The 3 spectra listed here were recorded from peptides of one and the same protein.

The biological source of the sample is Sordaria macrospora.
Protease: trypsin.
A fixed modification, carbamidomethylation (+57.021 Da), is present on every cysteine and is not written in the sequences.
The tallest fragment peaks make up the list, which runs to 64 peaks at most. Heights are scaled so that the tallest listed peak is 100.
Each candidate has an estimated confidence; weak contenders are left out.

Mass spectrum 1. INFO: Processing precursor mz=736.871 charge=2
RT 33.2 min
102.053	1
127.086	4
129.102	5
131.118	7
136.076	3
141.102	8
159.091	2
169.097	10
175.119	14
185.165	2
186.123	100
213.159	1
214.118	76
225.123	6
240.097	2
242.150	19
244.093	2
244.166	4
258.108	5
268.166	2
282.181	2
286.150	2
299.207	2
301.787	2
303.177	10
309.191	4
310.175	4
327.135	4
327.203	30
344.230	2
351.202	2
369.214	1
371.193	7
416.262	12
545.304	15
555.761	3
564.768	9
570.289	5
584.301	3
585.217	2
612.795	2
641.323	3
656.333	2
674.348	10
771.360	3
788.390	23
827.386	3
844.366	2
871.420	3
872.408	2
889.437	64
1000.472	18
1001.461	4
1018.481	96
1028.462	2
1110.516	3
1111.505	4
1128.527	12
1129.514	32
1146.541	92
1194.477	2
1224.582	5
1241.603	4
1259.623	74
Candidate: NVLQETNEELQR (almost certain)
Marked peaks:
102.053	1 = unknown
127.086	4 = unknown
129.102	5 = unknown
131.118	7 = unknown
136.076	3 = unknown
141.102	8 = unknown
159.091	2 = unknown
169.097	10 = unknown
175.119	14 = y1
185.165	2 = VL-CO internal
186.123	100 = a2
213.159	1 = VL internal
214.118	76 = b2
225.123	6 = unknown
240.097	2 = QE-H2O internal
242.150	19 = LQ internal
244.093	2 = NE internal
244.166	4 = unknown
258.108	5 = QE internal
268.166	2 = unknown
282.181	2 = unknown
286.150	2 = y2-NH3
299.207	2 = a3
301.787	2 = unknown
303.177	10 = y2
309.191	4 = b3-H2O
310.175	4 = b3-NH3
327.135	4 = unknown
327.203	30 = b3
344.230	2 = unknown
351.202	2 = unknown
369.214	1 = unknown
371.193	7 = LQE internal
416.262	12 = y3
545.304	15 = y4
555.761	3 = unknown
564.768	9 = y9-H2O(2+)
570.289	5 = unknown
584.301	3 = b5
585.217	2 = unknown
612.795	2 = unknown
641.323	3 = unknown
656.333	2 = y5-H2O
674.348	10 = y5
771.360	3 = y6-NH3
788.390	23 = y6
827.386	3 = unknown
844.366	2 = unknown
871.420	3 = y7-H2O
872.408	2 = y7-NH3
889.437	64 = y7
1000.472	18 = y8-H2O
1001.461	4 = y8-NH3
1018.481	96 = y8
1028.462	2 = unknown
1110.516	3 = unknown
1111.505	4 = unknown
1128.527	12 = y9-H2O
1129.514	32 = y9-NH3
1146.541	92 = y9
1194.477	2 = unknown
1224.582	5 = unknown
1241.603	4 = y10-H2O
1259.623	74 = y10

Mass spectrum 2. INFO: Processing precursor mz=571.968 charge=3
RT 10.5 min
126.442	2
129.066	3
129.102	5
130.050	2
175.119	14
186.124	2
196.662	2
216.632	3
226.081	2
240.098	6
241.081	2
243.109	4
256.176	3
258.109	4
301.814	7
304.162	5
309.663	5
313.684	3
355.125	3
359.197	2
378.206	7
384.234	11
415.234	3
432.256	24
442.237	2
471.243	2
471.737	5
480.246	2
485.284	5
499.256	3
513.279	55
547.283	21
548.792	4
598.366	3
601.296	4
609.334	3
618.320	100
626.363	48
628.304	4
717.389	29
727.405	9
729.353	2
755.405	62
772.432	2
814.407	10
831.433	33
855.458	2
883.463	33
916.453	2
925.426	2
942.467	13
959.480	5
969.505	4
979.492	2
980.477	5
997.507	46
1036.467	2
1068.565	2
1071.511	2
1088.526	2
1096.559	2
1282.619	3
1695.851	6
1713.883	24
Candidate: RVQELEQNVADKER (almost certain)
Marked peaks:
126.442	2 = unknown
129.066	3 = unknown
129.102	5 = unknown
130.050	2 = unknown
175.119	14 = y1
186.124	2 = unknown
196.662	2 = unknown
216.632	3 = y3(2+)
226.081	2 = unknown
240.098	6 = QE-H2O internal
241.081	2 = unknown
243.109	4 = QN internal
256.176	3 = b2
258.109	4 = QE internal
301.814	7 = unknown
304.162	5 = y2
309.663	5 = y5(2+)
313.684	3 = b5(2+)
355.125	3 = unknown
359.197	2 = y6(2+)
378.206	7 = b6(2+)
384.234	11 = b3
415.234	3 = y3-NH3
432.256	24 = y3
442.237	2 = b7(2+)
471.243	2 = y8-H2O(2+)
471.737	5 = y8-NH3(2+)
480.246	2 = y8(2+)
485.284	5 = a4
499.256	3 = b8(2+)
513.279	55 = b4
547.283	21 = y4
548.792	4 = b9(2+)
598.366	3 = a5
601.296	4 = y5-NH3
609.334	3 = b5-NH3
618.320	100 = y5
626.363	48 = b5
628.304	4 = unknown
717.389	29 = y6
727.405	9 = a6
729.353	2 = unknown
755.405	62 = b6
772.432	2 = unknown
814.407	10 = y7-NH3
831.433	33 = y7
855.458	2 = unknown
883.463	33 = b7
916.453	2 = unknown
925.426	2 = unknown
942.467	13 = y8-NH3
959.480	5 = unknown
969.505	4 = a8
979.492	2 = b8-H2O
980.477	5 = b8-NH3
997.507	46 = b8
1036.467	2 = unknown
1068.565	2 = unknown
1071.511	2 = y9-NH3
1088.526	2 = y9
1096.559	2 = unknown
1282.619	3 = unknown
1695.851	6 = unknown
1713.883	24 = parent

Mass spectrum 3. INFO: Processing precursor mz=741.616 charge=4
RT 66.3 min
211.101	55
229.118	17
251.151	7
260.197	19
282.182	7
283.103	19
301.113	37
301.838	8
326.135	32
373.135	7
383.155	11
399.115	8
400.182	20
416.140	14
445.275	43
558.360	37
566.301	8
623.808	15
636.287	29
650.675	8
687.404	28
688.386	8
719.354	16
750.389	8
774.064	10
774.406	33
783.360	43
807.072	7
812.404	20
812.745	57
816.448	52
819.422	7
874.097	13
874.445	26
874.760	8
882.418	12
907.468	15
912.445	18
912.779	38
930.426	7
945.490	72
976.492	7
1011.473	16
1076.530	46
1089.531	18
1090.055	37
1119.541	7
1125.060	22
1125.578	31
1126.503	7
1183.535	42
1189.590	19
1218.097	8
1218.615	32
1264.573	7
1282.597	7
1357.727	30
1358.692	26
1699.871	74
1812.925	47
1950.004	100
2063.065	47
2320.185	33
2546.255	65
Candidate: EVDGQDAADLHIARDPALMEEELGQIK (almost certain)
Marked peaks:
211.101	55 = unknown
229.118	17 = b2
251.151	7 = LH internal
260.197	19 = y2
282.182	7 = PAL internal
283.103	19 = unknown
301.113	37 = DGQ internal
301.838	8 = unknown
326.135	32 = b3-H2O
373.135	7 = DAAD internal
383.155	11 = b4-H2O
399.115	8 = unknown
400.182	20 = VDGQ internal
416.140	14 = DGQD internal
445.275	43 = y4
558.360	37 = y5
566.301	8 = unknown
623.808	15 = unknown
636.287	29 = unknown
650.675	8 = y17(3+)
687.404	28 = y6
688.386	8 = unknown
719.354	16 = unknown
750.389	8 = y20(3+)
774.064	10 = y21(3+)
774.406	33 = unknown
783.360	43 = unknown
807.072	7 = unknown
812.404	20 = y22(3+)
812.745	57 = unknown
816.448	52 = y7
819.422	7 = unknown
874.097	13 = y24(3+)
874.445	26 = unknown
874.760	8 = unknown
882.418	12 = unknown
907.468	15 = unknown
912.445	18 = y25(3+)
912.779	38 = y25(3+) M+1
930.426	7 = unknown
945.490	72 = y8
976.492	7 = unknown
1011.473	16 = unknown
1076.530	46 = y9
1089.531	18 = unknown
1090.055	37 = unknown
1119.541	7 = unknown
1125.060	22 = unknown
1125.578	31 = unknown
1126.503	7 = unknown
1183.535	42 = unknown
1189.590	19 = y10
1218.097	8 = y22(2+)
1218.615	32 = unknown
1264.573	7 = b12
1282.597	7 = unknown
1357.727	30 = y12
1358.692	26 = unknown
1699.871	74 = y15
1812.925	47 = y16
1950.004	100 = y17
2063.065	47 = y18
2320.185	33 = y21
2546.255	65 = y23-NH3

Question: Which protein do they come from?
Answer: Uncharacterized protein (SMACR_02309, A0A8S8ZVT0).

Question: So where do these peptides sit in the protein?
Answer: EVDGQDAADLHIARDPALMEEELGQIK (164-190), NVLQETNEELQR (382-393), RVQELEQNVADKER (543-556).

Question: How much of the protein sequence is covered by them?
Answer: 53 of 819 residues, which is 6%.